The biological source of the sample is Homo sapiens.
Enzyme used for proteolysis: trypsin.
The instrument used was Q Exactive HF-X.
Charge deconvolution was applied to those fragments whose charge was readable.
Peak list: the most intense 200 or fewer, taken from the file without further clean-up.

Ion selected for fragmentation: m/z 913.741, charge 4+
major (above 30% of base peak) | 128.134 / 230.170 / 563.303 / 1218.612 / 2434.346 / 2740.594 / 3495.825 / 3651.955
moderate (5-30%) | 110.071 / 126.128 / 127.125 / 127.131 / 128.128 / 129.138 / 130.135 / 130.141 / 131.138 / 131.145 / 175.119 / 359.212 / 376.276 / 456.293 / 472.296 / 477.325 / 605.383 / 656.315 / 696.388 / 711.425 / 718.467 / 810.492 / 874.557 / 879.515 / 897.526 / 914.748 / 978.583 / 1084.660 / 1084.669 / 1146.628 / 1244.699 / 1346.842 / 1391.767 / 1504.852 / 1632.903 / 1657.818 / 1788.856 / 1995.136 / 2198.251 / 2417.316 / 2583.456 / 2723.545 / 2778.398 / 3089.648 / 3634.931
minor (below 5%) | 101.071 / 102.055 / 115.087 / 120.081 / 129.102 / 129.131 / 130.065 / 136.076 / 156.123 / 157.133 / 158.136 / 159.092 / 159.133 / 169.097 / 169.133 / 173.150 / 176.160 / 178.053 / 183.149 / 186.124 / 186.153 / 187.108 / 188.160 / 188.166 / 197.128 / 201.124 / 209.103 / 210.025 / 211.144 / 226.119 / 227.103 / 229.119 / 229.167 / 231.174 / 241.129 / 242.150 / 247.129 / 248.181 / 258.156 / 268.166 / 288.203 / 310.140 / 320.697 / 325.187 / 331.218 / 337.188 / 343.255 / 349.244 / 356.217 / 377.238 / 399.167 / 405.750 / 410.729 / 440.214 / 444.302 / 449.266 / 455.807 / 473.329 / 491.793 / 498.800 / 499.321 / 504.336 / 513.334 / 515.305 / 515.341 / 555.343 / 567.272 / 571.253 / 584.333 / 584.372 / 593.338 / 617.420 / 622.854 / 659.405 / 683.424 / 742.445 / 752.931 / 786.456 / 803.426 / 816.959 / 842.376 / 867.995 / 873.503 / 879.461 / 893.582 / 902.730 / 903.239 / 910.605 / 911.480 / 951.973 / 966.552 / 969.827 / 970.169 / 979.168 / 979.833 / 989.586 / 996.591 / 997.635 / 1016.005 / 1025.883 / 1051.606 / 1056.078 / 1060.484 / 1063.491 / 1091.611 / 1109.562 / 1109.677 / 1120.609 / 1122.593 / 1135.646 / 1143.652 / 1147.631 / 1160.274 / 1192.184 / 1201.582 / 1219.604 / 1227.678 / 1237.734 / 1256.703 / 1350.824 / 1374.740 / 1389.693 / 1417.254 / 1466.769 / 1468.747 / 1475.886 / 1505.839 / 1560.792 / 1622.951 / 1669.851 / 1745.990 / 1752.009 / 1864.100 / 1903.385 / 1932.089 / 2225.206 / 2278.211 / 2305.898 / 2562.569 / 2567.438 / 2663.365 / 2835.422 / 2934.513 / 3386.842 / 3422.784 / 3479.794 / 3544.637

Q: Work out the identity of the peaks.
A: 376.276 -> y1, 477.325 -> y2, 605.383 -> y3, 718.467 -> y4, 874.557 -> y6, 989.586 -> y7, 1346.842 -> y8, 1475.886 -> y9, 1622.951 -> y10, 1864.100 -> y12, 1995.136 -> y13, 2434.346 -> y17, 3089.648 -> y22, 377.238 -> b1, 563.303 -> b3, 410.729 -> b5^2, 1218.612 -> b8, 1657.818 -> b12, 1788.856 -> b13, 2663.365 -> b18, 2778.398 -> b19, 1389.693 -> b19^2, 2835.422 -> b20, 2934.513 -> b21, 2417.316 -> y17-NH3, 803.426 -> b5-NH3, 1201.582 -> b8-NH3, 349.244 -> a1, 3651.955 -> parent, 325.187 -> internal-PLN, 399.167 -> internal-PWD, 440.214 -> internal-DPLN, 571.253 -> internal-PLNDM, 101.071 -> immonium Q, 102.055 -> immonium E, 120.081 -> immonium F, 159.092 -> immonium W, 230.170 -> intact tag, 126.128 -> reporter ion, 127.125 -> reporter ion, 127.131 -> reporter ion, 128.128 -> reporter ion, 128.134 -> reporter ion, 129.131 -> reporter ion, 129.138 -> reporter ion, 130.135 -> reporter ion, 130.141 -> reporter ion, 131.138 -> reporter ion, 131.145 -> reporter ion, 231.174 -> intact tag 13C

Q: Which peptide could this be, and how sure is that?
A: (tmt)-FADTRPWDPLNDMIQFEK(tmt)DGVIQTK(tmt)
Confidence in the match: 99%
Other contenders: none found

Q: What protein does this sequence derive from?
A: Oxysterol-binding protein-related protein 8 (OSBPL8, Q9BZF1), residues 745 to 769.

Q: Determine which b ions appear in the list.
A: b1, b3, b5, b8, b12, b13, b18, b19, b20 and b21.

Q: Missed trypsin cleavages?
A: Cleavage did not occur after K18; the total is 1.

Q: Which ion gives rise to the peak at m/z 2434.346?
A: The identity of the m/z 2434.346 peak is y17: the last 17 residues (PLNDMIQFEKDGVIQTK), charge 1+.